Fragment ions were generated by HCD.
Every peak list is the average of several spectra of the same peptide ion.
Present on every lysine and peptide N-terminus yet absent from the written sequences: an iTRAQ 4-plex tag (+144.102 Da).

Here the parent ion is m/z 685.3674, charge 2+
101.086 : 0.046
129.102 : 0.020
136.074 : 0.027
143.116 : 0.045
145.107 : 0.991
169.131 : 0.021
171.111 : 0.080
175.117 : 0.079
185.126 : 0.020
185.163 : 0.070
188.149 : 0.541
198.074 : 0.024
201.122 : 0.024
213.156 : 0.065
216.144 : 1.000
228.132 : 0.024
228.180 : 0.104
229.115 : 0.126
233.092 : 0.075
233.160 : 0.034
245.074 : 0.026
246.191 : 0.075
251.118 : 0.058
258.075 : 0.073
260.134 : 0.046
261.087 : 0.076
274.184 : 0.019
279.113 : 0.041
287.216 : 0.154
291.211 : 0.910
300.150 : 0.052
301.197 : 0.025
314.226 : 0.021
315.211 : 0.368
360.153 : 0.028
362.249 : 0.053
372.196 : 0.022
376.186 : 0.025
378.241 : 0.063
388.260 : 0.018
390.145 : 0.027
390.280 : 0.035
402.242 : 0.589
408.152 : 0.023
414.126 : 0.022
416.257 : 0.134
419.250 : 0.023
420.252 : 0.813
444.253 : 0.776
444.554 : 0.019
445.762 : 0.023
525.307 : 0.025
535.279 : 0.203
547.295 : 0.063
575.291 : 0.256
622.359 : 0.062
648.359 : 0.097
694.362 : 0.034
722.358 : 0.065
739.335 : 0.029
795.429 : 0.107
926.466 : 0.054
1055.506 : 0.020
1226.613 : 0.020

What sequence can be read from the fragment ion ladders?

A precursor at m/z 685.3674 with charge 2+ means a neutral mass of 1368.720 Da.

y ions in order from the C-terminus, measured from water plus a proton (19.018):
y1 291.211: +272.193 = K(+144.10)
y2 420.252: +129.041 = E
y3 535.279: +115.027 = D
y4 648.359: +113.080 = L/I
y5 795.429: +147.070 = F
y6 926.466: +131.037 = M
y7 1055.506: +129.040 = E
From the last y ion to the intact peptide (MH+): 314.22 = a gap, perhaps A + V, or G + L/I, after taking off the terminal +144.10

b-ion series, N-terminus onward, starting at 1.007 (a proton):
b1 216.144: +215.137 = A with the terminal +144.10
b2 315.211: +99.067 = V
b3 444.253: +129.042 = E
b4 575.291: +131.038 = M
b5 722.358: +147.067 = F

Peptide matched to the spectrum: AVEMFIDEK, computed mass 1368.720 Da. The mass differences alone cannot distinguish L from I.

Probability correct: 0.99
Peak identities: 145.107 -> tag ion, 188.149 -> a1, 201.122 -> internal VE-CO, 216.144 -> b1, 229.115 -> internal VE, 233.092 -> internal EM-CO, 245.074 -> internal DE, 251.118 -> internal MF-CO, 261.087 -> internal EM, 274.184 -> y1-NH3, 279.113 -> internal MF, 287.216 -> a2, 291.211 -> y1, 315.211 -> b2, 360.153 -> internal VEM, 376.186 -> internal FID, 390.145 -> internal EMF-H2O, 402.242 -> y2-H2O, 408.152 -> internal EMF, 416.257 -> a3, 420.252 -> y2, 444.253 -> b3, 535.279 -> y3, 547.295 -> a4, 575.291 -> b4, 648.359 -> y4, 694.362 -> a5, 722.358 -> b5, 795.429 -> y5, 926.466 -> y6, 1055.506 -> y7